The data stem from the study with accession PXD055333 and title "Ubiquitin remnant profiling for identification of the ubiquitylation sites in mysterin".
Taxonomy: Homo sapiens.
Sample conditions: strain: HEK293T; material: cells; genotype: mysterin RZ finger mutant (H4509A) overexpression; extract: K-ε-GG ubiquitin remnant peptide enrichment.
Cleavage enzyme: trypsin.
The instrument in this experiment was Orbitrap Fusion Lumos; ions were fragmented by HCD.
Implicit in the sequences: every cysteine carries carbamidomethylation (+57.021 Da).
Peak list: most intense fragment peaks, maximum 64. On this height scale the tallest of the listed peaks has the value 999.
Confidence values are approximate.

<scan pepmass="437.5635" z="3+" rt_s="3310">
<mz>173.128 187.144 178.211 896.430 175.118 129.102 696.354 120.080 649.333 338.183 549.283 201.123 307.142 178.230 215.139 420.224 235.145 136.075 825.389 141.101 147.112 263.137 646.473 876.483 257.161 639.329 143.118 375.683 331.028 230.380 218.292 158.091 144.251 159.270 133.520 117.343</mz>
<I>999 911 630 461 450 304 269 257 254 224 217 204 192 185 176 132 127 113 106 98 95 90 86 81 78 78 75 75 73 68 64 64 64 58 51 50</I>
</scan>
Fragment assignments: {"120.080": "imm(F)", "129.102": "y(1)-H2O", "147.112": "y(1)", "173.128": "a(2)", "201.123": "b(2)", "307.142": "y(2)", "549.283": "y(3)", "696.354": "y(4)", "825.389": "y(5)", "896.430": "y(6)"}
Best hit: SLTIAEFK[+114.0429]CK
Confidence in the match: confident, 99%
Mods: a diglycine remnant of ubiquitin on K8 | Elemental formula: C57H95N15O18S | Explained intensity: 42% | Bond coverage: 7 of 9 | Protein's organism: Homo sapiens | Precursor neutral mass: 1309.669 Da | Stretches of unproven order: S1-L2, T3-I4